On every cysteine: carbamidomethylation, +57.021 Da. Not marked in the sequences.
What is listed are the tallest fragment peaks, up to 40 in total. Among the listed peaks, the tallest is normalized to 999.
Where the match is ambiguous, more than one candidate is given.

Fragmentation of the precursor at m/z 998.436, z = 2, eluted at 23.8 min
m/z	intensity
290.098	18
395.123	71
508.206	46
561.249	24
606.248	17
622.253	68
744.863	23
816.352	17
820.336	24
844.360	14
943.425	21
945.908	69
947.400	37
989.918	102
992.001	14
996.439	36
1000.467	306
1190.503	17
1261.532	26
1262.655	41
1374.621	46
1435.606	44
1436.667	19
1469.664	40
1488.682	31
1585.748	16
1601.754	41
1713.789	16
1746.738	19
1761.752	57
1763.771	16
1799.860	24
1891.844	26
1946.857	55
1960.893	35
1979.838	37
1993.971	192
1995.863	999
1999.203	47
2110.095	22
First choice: GEMSRPGEVCSALNLCES (0.99)
Mods: only the fixed ones | Formula: C78H130N24O31S3 | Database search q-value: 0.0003 | Protein: Prosaposin (PSAP, P07602) | Measured neutral mass: 1994.857 Da | Order not fixed by the main ion series: G1-R5, P6-E8, C10-S11
Explained peaks:
mz,ion
1995.863,precursor
989.918,precursor-NH3++
395.123,y_3
945.908,b_17++
622.253,y_5
1761.752,b_16
1374.621,b_13
508.206,y_4
1435.606,y_13
1601.754,b_15
1488.682,b_14
1261.532,b_12
561.249,b_5
943.425,b_9
1190.503,b_11
844.360,b_8

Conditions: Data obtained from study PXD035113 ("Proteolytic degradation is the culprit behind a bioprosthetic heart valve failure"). This sample is of Homo sapiens origin. The proteins were cleaved with trypsin. Which instrument? maXis.